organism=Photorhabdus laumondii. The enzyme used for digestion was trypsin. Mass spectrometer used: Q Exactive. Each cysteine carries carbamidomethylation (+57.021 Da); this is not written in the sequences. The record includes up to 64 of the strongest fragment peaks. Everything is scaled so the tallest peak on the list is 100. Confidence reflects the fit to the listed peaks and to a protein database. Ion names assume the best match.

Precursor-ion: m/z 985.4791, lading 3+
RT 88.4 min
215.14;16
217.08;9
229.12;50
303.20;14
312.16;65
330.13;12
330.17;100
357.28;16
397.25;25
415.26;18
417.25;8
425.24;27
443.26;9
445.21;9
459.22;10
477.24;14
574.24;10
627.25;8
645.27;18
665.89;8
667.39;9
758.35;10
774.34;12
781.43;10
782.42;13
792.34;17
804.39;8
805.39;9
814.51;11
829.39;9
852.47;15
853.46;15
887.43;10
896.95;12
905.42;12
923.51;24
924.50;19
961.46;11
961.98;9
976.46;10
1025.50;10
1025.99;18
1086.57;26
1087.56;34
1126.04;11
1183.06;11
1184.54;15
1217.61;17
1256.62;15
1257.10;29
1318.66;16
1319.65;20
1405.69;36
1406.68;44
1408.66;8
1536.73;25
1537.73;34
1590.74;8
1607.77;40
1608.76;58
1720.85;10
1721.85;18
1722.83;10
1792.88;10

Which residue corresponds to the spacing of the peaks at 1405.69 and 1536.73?
Gap 131.04: methionine (M), residue mass 131.04.

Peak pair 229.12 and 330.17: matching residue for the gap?
Gap of 101.05 observed, consistent with residue mass 101.05 for threonine (T).

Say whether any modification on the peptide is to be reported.
None to report.

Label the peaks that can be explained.
y3 +GVK (303.20), y4 +N (417.25), y6 +HL (667.39), y7 +N (781.43), y8 +A (852.47), y9 +A (923.51), y10 +Y (1086.57), y11 +M (1217.61), y12 +T (1318.66), y13 +S (1405.69), y14 +M (1536.73), y15 +A (1607.77), y15^2+ (804.39), y16 +I (1720.85), y19^2+ +EEA (1025.50), y22^2+ +DSI (1183.06), y23^2+ +F (1256.62), b2 +LD (229.12), b3 +T (330.17), y15-17 (1590.74), b3-18 (312.16), b4-18 (425.24), internal TI (215.14), internal DT (217.08), internal EEA (330.13), internal DTIF (477.24), y9 isotope (924.50), y19^2+ isotope (1025.99), y10 isotope (1087.56), y23^2+ isotope (1257.10), y12 isotope (1319.65), y13 isotope (1406.68), y14 isotope (1537.73), y15 isotope (1608.76), y16 isotope (1721.85), y16 2nd isotope (1722.83)

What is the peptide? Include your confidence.
LDTIFDSIEEAIAMSTMYAANHLNGVK [secure]

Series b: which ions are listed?
b2 and b3.

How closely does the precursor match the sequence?
m/z (calc) = 985.4807; error = -1.6 ppm.

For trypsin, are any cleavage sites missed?
Missed cleavages: none.

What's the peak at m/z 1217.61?
The ion y11 accounts for m/z 1217.61: the last 11 residues (MYAANHLNGVK), charge 1+.